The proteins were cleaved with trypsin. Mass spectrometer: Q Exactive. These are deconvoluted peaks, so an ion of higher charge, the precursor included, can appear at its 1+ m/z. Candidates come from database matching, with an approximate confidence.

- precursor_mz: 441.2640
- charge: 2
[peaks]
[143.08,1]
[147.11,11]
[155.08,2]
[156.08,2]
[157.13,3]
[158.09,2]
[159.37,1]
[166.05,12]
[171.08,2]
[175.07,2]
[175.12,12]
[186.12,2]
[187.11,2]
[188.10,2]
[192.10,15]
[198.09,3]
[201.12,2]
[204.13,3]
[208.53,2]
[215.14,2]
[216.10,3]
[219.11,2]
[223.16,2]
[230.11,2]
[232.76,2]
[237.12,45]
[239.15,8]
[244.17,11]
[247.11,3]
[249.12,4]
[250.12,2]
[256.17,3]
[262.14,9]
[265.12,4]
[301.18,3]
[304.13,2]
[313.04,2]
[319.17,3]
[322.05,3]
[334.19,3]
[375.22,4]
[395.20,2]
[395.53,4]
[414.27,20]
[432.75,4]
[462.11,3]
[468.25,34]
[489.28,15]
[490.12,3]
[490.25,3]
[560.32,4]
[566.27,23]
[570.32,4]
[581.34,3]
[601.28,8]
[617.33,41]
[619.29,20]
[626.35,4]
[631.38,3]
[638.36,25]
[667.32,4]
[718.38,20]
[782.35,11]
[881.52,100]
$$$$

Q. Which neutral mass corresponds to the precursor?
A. 880.513 Da, found by subtracting 1.00728 from the m/z and multiplying the difference by 2.

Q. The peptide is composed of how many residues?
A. 8 amino acid residues.

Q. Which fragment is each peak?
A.
* 147.11 = y1
* 244.17 = y2
* 301.18 = y3
* 414.27 = y4
* 626.35 = y6
* 256.17 = b2
* 468.25 = b4
* 581.34 = b5
* 638.36 = b6
* 239.15 = b2-17
* 718.38 = b7-17
* 432.75 = prec-17^2
* 881.52 = prec

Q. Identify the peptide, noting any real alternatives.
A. VRPDLGPK
Probability correct: 0.98